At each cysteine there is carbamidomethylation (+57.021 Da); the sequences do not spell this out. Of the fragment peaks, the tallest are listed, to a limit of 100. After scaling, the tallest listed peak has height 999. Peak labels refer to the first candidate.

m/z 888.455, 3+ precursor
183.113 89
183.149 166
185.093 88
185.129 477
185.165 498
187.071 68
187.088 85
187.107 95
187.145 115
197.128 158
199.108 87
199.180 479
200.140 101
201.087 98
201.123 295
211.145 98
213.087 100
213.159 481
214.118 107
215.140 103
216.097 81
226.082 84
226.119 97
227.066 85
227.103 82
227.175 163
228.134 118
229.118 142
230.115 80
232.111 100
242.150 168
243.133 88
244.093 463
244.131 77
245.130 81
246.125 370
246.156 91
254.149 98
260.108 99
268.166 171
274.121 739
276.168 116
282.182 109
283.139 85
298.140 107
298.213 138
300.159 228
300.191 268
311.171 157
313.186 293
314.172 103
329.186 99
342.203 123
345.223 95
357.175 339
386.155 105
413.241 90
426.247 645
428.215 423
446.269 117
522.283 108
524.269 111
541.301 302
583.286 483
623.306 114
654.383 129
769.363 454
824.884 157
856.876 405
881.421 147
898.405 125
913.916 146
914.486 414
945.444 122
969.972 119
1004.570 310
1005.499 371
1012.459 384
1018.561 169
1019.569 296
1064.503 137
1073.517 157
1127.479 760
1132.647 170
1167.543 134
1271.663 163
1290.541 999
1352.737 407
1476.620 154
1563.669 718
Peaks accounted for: 185.13 (b2); 246.16 (y2); 313.19 (b3); 345.22 (y3); 428.22 (b4); 446.27 (y4); 524.27 (b5-NH3); 541.30 (b5); 654.38 (b6); 824.88 (y15-CH4SO(2+)); 856.88 (y15(2+)); 969.97 (y17(2+)); 1005.50 (y18(2+)); 1064.50 (y9); 1167.54 (y21-NH3(2+))
Candidate sequences:
1) ALQDIIAILGM[Oxidation]DELSEDDKMTVAR 0.60
2) ALQDIIAILGMDELSEDDKM[Oxidation]TVAR 0.30
From protein: ATP synthase subunit beta (PANT1444_LOCUS20575, A0A7S0I4T9)
Protein's organism: Phaeocystis antarctica
Observed mass: 2662.343 Da

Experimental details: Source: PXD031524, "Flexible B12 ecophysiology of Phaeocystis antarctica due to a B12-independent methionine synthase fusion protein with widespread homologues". Sample: Phaeocystis antarctica. Cleavage enzyme: trypsin. Instrument | Q Exactive.